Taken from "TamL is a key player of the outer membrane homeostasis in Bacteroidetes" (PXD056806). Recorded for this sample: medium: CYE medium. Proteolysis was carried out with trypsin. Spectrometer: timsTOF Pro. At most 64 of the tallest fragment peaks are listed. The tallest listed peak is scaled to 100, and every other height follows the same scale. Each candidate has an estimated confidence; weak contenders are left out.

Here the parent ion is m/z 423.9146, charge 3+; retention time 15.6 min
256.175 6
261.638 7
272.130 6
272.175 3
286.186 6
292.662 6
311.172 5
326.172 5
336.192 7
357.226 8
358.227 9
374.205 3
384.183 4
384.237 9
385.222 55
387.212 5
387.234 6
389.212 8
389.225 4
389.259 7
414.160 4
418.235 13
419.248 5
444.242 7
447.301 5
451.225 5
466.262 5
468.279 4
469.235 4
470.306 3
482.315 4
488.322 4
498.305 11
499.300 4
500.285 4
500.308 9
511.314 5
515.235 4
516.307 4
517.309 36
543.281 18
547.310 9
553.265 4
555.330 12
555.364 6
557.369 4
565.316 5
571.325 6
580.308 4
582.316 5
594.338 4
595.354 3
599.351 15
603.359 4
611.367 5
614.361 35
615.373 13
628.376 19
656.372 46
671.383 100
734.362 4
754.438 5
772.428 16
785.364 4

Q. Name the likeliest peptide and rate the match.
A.
#1 RVEITGPVDRK, very strong

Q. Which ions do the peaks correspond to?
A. 256.175 [b2], 286.186 [y2-NH3], 336.192 [y6++], 357.226 [a3], 385.222 [b3], 418.235 [y3], 470.306 [a4], 498.305 [b4], 499.300 [y4-H2O], 500.285 [y4-NH3], 517.309 [y4], 582.316 [b5-NH3], 599.351 [b5], 614.361 [y5], 628.376 [a6], 656.372 [b6], 671.383 [y6], 772.428 [y7]